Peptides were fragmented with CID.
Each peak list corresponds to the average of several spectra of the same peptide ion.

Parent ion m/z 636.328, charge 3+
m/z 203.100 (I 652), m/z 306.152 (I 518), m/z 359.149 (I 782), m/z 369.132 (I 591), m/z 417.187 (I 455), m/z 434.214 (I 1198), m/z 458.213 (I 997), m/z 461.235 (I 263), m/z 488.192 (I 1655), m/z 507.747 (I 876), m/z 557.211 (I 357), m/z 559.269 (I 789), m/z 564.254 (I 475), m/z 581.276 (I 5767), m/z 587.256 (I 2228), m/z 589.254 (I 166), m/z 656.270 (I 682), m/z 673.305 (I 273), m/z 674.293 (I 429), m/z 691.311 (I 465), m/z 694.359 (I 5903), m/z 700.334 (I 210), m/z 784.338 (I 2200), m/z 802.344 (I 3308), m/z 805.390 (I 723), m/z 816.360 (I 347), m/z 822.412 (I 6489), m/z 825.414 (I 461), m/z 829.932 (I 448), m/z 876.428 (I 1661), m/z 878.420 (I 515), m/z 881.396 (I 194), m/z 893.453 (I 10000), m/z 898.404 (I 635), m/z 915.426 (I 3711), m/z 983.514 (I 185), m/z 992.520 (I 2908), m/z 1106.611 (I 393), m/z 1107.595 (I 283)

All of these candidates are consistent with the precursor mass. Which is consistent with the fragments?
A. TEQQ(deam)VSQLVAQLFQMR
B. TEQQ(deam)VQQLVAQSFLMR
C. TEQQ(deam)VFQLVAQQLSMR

TEQQ(deam)VSQLVAQLFQMR, choice A. Per candidate, the matched b and y ions number 13 for A, 4 for B and 4 for C.

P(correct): 90%
Could also be: TEQ(deam)QVSQLVAQLFQMR (5%)
Fragment assignments, taking the likeliest candidate: 306.152 y2; 434.214 y3; 581.276 y4; 694.359 y5; 822.412 y6; 893.453 y7; 992.520 y8; 359.149 b3; 488.192 b4; 587.256 b5; 674.293 b6; 802.344 b7; 915.426 b8; 417.187 y3-17; 564.254 y4-17; 805.390 y6-17; 876.428 y7-17; 829.932 y14-18(2+); 656.270 b6-18; 784.338 b7-18; 898.404 b8-17; 203.100 a2; 559.269 a5